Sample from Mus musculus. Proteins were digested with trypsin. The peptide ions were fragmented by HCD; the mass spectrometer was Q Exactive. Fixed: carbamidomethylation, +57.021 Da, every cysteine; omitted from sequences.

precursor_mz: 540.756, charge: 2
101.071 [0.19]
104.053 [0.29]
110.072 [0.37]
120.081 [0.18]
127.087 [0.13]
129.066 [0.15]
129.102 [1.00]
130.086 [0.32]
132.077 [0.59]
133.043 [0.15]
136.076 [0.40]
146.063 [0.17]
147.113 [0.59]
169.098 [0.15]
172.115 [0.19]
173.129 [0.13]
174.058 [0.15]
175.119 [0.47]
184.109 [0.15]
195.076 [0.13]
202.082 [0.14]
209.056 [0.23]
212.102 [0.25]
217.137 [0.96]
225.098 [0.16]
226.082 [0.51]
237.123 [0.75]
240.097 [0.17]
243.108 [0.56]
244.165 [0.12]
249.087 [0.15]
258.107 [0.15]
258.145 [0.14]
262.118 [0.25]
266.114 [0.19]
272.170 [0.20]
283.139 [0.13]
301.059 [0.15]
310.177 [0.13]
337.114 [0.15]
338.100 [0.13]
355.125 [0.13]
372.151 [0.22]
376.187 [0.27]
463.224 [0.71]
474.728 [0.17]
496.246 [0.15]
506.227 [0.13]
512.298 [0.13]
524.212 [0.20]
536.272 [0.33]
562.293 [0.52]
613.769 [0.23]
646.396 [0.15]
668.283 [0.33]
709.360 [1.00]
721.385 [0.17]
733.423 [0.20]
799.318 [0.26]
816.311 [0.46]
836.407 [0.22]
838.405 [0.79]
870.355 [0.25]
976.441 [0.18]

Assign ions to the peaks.
* 175.119 = y1 +R
* 463.224 = y4 +SNS
* 562.293 = y5 +V
* 709.360 = y6 +F
* 838.405 = y7 +E
* 243.108 = b2 +NQ
* 372.151 = b3 +E
* 474.728 = y8-H2O²⁺
* 225.098 = b2-H2O
* 226.082 = b2-NH3
* 355.125 = b3-NH3
* 376.187 = internal EFV
* 101.071 = immonium Q
* 120.081 = immonium F

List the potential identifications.
1. NQEFVSNSR [99%]

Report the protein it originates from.
Glutamine and serine-rich protein 1 (Qser1, A0A338P6K9), residues 1058 to 1066.